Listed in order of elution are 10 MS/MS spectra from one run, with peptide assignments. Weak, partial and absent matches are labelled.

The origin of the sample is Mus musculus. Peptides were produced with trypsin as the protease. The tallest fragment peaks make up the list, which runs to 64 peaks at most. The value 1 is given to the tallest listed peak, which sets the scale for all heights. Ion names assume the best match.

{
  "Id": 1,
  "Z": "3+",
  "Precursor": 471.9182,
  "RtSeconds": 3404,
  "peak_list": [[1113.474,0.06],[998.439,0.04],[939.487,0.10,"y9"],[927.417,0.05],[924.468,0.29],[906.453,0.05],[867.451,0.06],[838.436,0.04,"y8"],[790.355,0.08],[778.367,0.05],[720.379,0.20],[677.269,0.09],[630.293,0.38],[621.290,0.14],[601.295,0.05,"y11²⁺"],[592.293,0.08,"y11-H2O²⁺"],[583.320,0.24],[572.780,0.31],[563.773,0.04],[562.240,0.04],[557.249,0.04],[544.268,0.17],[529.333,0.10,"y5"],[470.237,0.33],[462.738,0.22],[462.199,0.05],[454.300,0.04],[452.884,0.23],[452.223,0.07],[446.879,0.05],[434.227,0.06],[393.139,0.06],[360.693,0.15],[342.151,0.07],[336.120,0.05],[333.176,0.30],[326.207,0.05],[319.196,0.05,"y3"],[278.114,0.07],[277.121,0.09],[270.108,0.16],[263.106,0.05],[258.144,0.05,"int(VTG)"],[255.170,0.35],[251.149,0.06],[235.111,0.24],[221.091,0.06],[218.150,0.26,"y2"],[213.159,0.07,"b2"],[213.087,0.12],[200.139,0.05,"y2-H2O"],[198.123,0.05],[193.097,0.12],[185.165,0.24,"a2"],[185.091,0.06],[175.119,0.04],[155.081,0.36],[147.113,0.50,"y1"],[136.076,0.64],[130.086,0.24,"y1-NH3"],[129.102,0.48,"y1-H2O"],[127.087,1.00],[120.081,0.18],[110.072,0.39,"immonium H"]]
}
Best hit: VIM[Dioxidation]VTGDHPITAK, probability 0.90
Mods: dioxidation on M3
Monoisotopic mass: 1412.7334 Da
Measured neutral mass: 1412.733 Da

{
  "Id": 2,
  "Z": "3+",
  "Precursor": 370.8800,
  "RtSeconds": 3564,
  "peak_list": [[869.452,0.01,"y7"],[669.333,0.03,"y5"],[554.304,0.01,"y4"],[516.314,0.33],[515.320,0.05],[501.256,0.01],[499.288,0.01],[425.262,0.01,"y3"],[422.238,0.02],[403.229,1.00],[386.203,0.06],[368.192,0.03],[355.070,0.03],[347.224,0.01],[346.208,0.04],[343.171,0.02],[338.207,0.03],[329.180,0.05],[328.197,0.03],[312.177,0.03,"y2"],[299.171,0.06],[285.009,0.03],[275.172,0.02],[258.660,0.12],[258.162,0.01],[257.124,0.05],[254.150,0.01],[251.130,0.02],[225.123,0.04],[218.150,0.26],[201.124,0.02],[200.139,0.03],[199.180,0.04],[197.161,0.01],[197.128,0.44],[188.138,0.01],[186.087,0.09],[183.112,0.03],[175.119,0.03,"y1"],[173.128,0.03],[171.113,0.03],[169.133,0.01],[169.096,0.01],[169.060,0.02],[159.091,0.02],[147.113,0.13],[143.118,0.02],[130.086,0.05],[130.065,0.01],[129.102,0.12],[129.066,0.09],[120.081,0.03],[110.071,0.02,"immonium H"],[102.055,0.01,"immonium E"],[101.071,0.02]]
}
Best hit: KLSLDELHR, probability 0.85
Mods: none
Monoisotopic mass: 1109.6193 Da
Protein match: Sodium/potassium-transporting ATPase subunit alpha-1 (Atp1a1, Q8VDN2)
Protein positions: 45-53
Measured neutral mass: 1109.618 Da

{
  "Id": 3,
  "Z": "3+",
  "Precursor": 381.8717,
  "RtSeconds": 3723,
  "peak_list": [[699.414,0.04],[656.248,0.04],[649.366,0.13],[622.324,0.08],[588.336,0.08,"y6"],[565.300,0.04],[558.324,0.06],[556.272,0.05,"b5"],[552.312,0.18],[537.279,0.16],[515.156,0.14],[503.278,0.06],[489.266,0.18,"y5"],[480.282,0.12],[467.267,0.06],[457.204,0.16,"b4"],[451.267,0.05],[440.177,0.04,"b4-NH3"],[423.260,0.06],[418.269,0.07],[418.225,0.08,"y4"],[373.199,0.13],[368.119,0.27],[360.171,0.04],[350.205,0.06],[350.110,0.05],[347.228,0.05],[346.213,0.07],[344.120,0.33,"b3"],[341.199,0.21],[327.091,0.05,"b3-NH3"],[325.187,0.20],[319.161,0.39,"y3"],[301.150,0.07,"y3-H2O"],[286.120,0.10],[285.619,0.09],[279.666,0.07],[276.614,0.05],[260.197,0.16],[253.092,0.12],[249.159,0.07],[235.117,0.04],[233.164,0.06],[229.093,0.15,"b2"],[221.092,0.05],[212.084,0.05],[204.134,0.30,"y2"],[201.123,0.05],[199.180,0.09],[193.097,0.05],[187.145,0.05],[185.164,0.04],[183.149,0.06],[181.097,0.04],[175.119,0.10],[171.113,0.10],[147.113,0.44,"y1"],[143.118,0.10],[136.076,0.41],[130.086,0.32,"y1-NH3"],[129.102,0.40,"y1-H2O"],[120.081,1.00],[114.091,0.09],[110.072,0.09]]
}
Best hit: NNDLVVAVN[Deamidated]GK, probability 0.99
Mods: deamidation on N9
Monoisotopic mass: 1142.5932 Da
Protein match: Na(+)/H(+) exchange regulatory cofactor NHE-RF3 (Pdzk1, Q9JIL4)
Protein positions: 284-294
Measured neutral mass: 1142.593 Da

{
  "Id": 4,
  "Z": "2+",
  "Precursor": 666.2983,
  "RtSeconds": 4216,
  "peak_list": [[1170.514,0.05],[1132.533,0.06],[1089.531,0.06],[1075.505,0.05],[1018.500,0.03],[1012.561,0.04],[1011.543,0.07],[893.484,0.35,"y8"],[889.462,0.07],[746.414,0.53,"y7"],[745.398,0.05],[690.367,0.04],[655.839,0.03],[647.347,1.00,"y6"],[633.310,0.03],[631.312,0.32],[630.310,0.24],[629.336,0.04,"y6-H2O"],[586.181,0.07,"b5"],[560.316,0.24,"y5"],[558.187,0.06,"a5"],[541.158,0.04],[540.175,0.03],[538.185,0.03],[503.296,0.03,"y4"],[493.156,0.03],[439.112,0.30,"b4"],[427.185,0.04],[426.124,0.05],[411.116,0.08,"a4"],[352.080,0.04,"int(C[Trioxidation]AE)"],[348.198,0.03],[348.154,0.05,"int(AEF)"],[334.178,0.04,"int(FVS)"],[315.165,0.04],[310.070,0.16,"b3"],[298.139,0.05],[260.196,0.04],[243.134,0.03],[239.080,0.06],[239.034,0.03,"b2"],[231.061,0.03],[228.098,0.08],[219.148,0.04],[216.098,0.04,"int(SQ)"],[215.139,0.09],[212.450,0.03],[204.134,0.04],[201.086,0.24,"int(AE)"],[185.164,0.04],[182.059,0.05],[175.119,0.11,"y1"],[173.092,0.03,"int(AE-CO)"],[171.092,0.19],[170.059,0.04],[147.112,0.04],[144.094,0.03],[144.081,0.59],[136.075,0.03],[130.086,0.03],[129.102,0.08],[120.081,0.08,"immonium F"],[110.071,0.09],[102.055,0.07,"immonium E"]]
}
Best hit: SC[Trioxidation]AEFVSGSQLR, probability 0.90
Mods: trioxidation on C2
Monoisotopic mass: 1330.5823 Da
Protein match: ATP synthase peripheral stalk subunit d, mitochondrial (Atp5pd, Q9DCX2)
Protein positions: 100-111
Measured neutral mass: 1330.582 Da

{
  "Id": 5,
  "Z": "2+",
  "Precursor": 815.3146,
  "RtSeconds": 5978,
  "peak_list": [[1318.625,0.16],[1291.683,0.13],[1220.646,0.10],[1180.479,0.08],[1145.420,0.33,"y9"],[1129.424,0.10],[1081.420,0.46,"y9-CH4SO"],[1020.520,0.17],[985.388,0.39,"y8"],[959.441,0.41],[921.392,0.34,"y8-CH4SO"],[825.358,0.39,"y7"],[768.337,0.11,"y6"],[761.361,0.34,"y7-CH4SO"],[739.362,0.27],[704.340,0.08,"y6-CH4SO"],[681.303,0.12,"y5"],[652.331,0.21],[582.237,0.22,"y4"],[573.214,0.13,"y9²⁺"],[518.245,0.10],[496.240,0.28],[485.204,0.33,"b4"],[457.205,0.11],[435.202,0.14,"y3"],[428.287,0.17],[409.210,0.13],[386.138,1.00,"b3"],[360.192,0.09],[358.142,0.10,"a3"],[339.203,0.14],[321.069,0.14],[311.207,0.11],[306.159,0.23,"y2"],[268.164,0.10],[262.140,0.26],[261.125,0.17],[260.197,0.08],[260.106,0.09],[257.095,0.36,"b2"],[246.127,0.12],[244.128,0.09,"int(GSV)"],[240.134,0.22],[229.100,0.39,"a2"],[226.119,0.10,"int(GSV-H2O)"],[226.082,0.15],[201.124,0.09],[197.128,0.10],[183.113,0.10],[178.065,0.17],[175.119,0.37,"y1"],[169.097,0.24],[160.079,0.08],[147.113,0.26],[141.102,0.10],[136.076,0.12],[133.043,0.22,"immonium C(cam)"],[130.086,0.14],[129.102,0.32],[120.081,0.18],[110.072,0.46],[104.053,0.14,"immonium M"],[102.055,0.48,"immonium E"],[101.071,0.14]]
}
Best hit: C[Pyro-carbamidomethyl]IEVC[Carbamidomethyl]C[Carbamidomethyl]GSVM[Oxidation]EMR, probability 0.75
Measured neutral mass: 1628.615 Da

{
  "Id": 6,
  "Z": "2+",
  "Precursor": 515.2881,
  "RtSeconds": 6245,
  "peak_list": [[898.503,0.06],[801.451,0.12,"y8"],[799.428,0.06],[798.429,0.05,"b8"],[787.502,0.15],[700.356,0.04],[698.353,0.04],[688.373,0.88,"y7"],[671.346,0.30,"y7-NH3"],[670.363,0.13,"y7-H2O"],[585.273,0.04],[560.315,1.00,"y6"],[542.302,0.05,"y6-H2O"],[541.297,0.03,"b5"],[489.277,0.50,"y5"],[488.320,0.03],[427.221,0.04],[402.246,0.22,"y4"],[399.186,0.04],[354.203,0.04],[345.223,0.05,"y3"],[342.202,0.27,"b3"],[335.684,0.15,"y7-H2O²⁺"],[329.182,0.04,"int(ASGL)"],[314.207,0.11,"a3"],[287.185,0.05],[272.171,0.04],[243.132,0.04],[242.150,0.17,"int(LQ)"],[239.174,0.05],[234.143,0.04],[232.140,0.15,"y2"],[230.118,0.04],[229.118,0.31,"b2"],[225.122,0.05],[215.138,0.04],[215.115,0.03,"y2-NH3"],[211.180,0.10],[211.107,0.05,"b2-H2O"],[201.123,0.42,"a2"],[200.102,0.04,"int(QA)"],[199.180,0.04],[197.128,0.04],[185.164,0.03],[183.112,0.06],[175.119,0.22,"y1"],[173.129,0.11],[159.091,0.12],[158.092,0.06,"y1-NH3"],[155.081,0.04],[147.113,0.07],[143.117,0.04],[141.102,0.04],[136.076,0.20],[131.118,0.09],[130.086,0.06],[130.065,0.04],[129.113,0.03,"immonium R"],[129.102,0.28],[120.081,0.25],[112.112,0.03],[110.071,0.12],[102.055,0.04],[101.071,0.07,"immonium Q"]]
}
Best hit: [Formyl]-SLLQASGLGR, probability 0.90
Mods: formylation on the N-terminus
Monoisotopic mass: 1028.5615 Da
Protein match: Solute carrier family 12 member 1 (Slc12a1, P55014)
Protein positions: 758-767
Measured neutral mass: 1028.562 Da

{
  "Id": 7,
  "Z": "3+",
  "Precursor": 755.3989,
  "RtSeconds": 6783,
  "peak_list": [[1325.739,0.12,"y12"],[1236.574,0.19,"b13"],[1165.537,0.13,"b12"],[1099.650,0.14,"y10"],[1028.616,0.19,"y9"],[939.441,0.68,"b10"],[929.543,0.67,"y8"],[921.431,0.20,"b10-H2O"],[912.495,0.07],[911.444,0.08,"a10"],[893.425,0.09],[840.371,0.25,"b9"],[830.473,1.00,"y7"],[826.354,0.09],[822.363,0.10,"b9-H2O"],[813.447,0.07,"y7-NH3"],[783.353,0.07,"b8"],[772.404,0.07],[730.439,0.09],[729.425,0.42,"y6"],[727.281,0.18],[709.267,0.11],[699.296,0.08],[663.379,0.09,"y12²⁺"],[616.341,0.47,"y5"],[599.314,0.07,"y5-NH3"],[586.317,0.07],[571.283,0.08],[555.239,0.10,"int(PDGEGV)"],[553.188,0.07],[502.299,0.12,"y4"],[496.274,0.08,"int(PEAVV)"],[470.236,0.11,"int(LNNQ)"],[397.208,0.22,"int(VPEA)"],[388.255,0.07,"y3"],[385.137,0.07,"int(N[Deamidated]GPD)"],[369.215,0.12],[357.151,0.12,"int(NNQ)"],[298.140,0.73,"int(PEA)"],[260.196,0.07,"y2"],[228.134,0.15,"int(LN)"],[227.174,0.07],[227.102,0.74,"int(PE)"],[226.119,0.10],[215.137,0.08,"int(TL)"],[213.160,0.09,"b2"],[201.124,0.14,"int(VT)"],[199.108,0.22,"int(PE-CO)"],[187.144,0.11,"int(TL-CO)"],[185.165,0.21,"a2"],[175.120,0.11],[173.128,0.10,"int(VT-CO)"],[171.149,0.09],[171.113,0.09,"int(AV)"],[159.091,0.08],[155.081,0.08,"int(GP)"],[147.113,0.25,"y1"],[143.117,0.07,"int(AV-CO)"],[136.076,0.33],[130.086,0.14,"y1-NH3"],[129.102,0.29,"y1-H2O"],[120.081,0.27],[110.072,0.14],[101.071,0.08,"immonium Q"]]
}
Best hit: VLN[Deamidated]GPDGEGVPEAVVTLNNQIK, probability 0.90
Mods: deamidation on N3
Monoisotopic mass: 2263.1696 Da
Protein match: BOS complex subunit NOMO1 (Nomo1, Q6GQT9)
Protein positions: 327-348
Measured neutral mass: 2263.175 Da

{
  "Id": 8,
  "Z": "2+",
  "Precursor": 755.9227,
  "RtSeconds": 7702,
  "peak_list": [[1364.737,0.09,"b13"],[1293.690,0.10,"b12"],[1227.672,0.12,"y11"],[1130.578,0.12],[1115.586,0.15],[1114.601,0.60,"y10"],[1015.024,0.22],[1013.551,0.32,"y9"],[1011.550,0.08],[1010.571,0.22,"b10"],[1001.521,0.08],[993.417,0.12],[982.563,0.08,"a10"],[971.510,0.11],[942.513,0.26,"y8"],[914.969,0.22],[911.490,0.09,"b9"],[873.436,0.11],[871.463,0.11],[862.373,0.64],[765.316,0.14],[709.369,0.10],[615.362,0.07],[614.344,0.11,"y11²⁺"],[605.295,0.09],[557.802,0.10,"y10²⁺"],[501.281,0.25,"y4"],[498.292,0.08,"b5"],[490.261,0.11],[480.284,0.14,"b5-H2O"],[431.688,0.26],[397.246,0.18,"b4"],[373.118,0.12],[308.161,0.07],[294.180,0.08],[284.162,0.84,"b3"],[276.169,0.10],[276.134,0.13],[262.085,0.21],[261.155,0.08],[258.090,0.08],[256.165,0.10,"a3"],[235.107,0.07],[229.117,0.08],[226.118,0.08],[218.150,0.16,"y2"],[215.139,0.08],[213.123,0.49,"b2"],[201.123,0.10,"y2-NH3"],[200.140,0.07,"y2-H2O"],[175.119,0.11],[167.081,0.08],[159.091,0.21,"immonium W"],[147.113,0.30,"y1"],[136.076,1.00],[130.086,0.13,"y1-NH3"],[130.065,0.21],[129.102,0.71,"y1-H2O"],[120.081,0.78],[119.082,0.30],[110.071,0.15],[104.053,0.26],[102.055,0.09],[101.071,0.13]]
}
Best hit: [Formyl]-LAALTAADRVPWAK, probability 0.85
Mods: formylation on the N-terminus
Monoisotopic mass: 1509.8304 Da
Protein match: Carnitine O-palmitoyltransferase 1, liver isoform (Cpt1a, P97742)
Protein positions: 380-393
Measured neutral mass: 1509.831 Da

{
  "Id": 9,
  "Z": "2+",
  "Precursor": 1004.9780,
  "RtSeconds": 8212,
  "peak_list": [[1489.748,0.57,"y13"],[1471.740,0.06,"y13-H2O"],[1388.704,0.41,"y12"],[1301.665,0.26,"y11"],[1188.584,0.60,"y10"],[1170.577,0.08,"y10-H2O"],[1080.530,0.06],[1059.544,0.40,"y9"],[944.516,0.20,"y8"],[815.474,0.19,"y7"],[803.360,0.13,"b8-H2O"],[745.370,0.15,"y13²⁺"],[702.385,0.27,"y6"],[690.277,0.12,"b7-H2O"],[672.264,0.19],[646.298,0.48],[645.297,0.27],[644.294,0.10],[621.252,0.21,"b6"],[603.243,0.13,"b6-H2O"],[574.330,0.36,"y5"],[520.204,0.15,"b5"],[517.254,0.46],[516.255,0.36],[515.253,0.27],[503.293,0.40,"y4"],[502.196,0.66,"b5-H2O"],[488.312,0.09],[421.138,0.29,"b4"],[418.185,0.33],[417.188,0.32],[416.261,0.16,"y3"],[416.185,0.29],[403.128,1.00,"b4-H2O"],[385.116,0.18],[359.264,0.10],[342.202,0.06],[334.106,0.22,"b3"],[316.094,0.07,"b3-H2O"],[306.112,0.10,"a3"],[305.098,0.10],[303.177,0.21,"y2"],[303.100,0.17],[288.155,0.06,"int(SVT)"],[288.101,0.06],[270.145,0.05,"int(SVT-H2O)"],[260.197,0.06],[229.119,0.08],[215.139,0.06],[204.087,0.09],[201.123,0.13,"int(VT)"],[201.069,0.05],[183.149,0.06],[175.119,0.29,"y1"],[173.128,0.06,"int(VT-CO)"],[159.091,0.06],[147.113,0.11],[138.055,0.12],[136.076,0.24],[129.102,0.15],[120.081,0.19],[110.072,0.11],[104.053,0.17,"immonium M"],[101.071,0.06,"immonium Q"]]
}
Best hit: [Formyl]-SSMSVTSLEDELQASIQR, probability 0.75
Measured neutral mass: 2007.941 Da

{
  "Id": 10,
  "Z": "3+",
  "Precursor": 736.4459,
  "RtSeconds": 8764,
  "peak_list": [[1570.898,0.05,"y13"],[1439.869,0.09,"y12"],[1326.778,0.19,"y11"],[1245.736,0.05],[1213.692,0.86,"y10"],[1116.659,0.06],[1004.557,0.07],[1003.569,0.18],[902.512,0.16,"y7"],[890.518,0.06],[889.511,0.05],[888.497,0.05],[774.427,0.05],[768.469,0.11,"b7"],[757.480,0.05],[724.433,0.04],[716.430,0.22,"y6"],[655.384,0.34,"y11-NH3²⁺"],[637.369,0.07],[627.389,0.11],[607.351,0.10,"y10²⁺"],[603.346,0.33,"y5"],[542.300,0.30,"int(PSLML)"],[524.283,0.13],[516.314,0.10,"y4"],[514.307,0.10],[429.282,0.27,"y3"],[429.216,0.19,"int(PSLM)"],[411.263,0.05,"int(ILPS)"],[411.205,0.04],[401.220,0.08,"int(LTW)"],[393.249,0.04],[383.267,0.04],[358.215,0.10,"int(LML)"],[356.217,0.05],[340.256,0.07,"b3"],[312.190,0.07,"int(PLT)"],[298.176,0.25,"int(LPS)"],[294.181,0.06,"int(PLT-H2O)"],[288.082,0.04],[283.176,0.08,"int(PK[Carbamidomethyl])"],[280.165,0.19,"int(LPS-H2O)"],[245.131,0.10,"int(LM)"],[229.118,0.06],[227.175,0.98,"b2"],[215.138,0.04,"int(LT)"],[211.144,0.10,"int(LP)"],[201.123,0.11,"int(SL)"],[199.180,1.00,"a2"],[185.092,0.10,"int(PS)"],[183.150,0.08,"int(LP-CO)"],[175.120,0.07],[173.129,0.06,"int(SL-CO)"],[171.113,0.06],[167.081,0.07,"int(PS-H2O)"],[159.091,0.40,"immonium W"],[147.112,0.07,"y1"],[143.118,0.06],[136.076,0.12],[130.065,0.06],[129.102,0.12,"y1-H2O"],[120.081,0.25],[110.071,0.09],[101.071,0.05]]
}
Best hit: IILPSLMLLPLTWLSSPK[Carbamidomethyl]K, probability 0.75
Measured neutral mass: 2206.316 Da